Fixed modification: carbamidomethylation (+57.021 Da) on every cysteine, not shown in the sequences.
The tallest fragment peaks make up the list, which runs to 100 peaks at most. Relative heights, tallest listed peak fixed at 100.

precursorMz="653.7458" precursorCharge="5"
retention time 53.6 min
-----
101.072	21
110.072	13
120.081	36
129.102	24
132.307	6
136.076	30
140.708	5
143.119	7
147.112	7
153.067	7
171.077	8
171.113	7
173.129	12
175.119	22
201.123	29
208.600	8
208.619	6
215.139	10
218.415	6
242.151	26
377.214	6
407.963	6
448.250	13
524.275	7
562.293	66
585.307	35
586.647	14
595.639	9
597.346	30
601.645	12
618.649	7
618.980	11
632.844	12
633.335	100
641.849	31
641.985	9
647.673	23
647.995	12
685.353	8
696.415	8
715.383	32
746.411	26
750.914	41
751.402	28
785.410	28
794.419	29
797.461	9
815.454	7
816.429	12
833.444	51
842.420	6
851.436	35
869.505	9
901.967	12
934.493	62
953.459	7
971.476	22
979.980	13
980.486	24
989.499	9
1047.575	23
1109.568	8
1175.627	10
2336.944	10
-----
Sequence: RLDKFAAEHTIFASNTSSLQITSIANATTR (confidence 99%)
Modified residues: none
Molecular formula: C141H230N42O47
Calculated mass: 3263.6899 Da
Precursor error: +0.8 ppm
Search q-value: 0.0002
Organism: Homo sapiens
Observed mass: 3263.693 Da
Residues the ladder does not order: R1-T10, S17-L19
What each peak is: 175.119 is y1, 377.214 is y3, 448.250 is y4, 562.293 is y5, 633.335 is y6, 746.411 is y7, 833.444 is y8, 934.493 is y9, 1047.575 is y10, 1175.627 is y11, 585.307 is b10^2, 641.849 is b11^2, 715.383 is b12^2, 750.914 is b13^2, 794.419 is b14^2, 851.436 is b15^2, 901.967 is b16^2, 601.645 is b16^3, 1109.568 is b20^2, 816.429 is y8-17, 632.844 is b11-18^2, 785.410 is b14-18^2, 842.420 is b15-18^2, 979.980 is b18-18^2, 980.486 is b18-17^2, 173.129 is internal SL-28, 201.123 is internal SL, 215.139 is internal TI, 242.151 is internal LQ, 101.072 is imm. Q, 110.072 is imm. H, 120.081 is imm. F

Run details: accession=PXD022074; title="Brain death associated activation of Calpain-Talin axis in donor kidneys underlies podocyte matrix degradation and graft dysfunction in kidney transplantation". Organism: Homo sapiens. Experimental condition: run type: fraction series; material: kidney cortex biopsy, pooled; fraction: gel slice 15. Protease used: trypsin. The instrument in this experiment was Q Exactive HF.